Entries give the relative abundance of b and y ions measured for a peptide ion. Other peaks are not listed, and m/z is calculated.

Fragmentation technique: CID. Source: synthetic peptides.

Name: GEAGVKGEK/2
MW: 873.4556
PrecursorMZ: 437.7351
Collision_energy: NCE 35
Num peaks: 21
147.113 7 y1
187.071 20 b2
231.140 1 y4²⁺
258.108 9 b3
271.650 1 b6²⁺
276.155 3 y2
300.161 3 b7²⁺
309.184 4 y6²⁺
315.130 5 b4
333.177 13 y3
344.703 100 y7²⁺
409.224 15 y8²⁺
414.198 14 b5
461.272 11 y4
542.293 9 b6
560.340 11 y5
599.315 11 b7
617.362 27 y6
688.399 41 y7
728.357 18 b8
817.441 1 y8

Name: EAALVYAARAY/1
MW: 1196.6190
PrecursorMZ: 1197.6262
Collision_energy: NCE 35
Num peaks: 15
385.208 2 b4
409.219 3 y3
480.257 4 y4
484.277 3 b5
551.294 6 y5
647.340 7 b6
714.357 8 y6
718.377 7 b7
789.414 7 b8
813.425 5 y7
926.509 6 y8
945.515 96 b9
997.547 12 y9
1016.552 54 b10
1068.584 100 y10

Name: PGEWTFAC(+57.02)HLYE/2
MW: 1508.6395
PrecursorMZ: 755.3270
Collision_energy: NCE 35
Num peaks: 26
284.124 21 b3
311.124 22 y2
424.208 7 y3
470.203 22 b4
470.205 22 y7²⁺
520.729 2 y8²⁺
543.727 36 b9²⁺
561.267 20 y4
571.251 12 b5
600.269 88 b10²⁺
613.769 5 y9²⁺
678.290 3 y10²⁺
681.800 100 b11²⁺
718.320 18 b6
721.297 32 y5
789.357 14 b7
792.334 39 y6
939.403 40 y7
949.387 13 b8
1040.451 36 y8
1086.446 27 b9
1199.530 45 b10
1226.530 35 y9
1355.573 6 y10
1362.594 4 b11
1412.594 6 y11

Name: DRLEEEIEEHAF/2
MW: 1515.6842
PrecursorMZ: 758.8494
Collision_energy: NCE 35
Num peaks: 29
237.123 1 y2
272.135 1 b2
374.182 10 y3
385.219 1 b3
386.677 1 b6²⁺
437.701 1 y7²⁺
443.219 1 b7²⁺
502.222 1 y8²⁺
503.225 8 y4
514.262 8 b4
566.743 1 y9²⁺
572.262 2 b9²⁺
623.285 3 y10²⁺
632.267 21 y5
643.305 13 b5
676.310 100 b11²⁺
701.336 30 y11²⁺
745.352 5 y6
772.347 20 b6
874.394 5 y7
885.431 28 b7
1003.437 5 y8
1014.474 51 b8
1132.479 1 y9
1143.516 98 b9
1245.563 3 y10
1280.575 5 b10
1351.612 1 b11
1401.664 1 y11

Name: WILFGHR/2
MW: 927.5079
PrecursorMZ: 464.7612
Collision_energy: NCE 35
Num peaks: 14
175.119 2 y1
258.638 1 y4²⁺
300.171 30 b2
312.178 2 y2
315.180 4 y5²⁺
369.199 12 y3
371.722 1 y6²⁺
413.255 10 b3
516.268 27 y4
560.323 2 b4
617.345 1 b5
629.352 100 y5
742.436 5 y6
754.404 2 b6

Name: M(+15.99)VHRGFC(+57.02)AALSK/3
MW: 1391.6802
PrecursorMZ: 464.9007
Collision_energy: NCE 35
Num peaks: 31
147.113 4 y1
174.118 1 y3²⁺
234.145 4 y2
245.155 3 y5²⁺
247.111 7 b2
270.639 4 b4²⁺
299.150 3 b5²⁺
325.171 2 y6²⁺
347.229 2 y3
372.684 8 b6²⁺
384.170 8 b3
418.266 5 y4
427.215 2 y8²⁺
452.699 32 b7²⁺
488.218 10 b8²⁺
489.303 11 y5
505.266 42 y9²⁺
523.737 43 b9²⁺
540.271 3 b4
573.795 100 y10²⁺
580.279 19 b10²⁺
597.293 6 b5
623.330 25 y11²⁺
623.795 25 b11²⁺
649.334 13 y6
744.361 3 b6
796.402 1 y7
853.424 3 y8
904.392 1 b7
975.429 1 b8
1046.466 2 b9